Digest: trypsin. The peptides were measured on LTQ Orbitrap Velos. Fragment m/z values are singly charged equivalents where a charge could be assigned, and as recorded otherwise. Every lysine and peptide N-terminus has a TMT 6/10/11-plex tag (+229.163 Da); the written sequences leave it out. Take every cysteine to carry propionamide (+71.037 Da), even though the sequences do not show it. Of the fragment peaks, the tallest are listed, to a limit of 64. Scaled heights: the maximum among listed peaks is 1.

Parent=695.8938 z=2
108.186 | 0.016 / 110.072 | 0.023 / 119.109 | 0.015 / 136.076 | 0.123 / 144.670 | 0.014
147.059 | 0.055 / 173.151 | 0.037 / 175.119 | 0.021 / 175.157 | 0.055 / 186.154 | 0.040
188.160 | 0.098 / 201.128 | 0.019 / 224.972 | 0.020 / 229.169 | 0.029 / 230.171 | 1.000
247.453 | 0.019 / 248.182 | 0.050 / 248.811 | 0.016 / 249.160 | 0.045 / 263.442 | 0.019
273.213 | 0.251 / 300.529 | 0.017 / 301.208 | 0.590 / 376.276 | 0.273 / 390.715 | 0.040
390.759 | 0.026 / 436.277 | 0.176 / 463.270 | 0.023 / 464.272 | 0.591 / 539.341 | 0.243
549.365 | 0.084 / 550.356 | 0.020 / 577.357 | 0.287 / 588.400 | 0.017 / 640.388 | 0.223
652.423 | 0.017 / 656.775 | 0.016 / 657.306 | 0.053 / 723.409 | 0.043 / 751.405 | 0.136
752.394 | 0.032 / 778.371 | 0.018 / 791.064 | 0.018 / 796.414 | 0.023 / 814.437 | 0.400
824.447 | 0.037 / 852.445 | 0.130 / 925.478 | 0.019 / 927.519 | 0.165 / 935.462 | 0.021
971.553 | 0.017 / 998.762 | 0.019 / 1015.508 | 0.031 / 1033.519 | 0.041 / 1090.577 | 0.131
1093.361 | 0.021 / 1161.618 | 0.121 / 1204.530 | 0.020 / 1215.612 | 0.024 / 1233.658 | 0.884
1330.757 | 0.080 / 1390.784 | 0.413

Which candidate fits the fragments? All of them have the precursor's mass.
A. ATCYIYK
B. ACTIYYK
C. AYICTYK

Option: C; peptide: AYICTYK.

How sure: 99%
Marked peaks: {"imm. Y": 136.076, "whole tag": 230.171, "a1": 273.213, "b1": 301.208, "y1": 376.276, "a2": 436.277, "b2": 464.272, "y2": 539.341, "a3": 549.365, "b3": 577.357, "y3": 640.388, "a4": 723.409, "b4": 751.405, "y4": 814.437, "b5": 852.445, "y5": 927.519, "b6": 1015.508, "y6": 1090.577, "parent": 1390.784}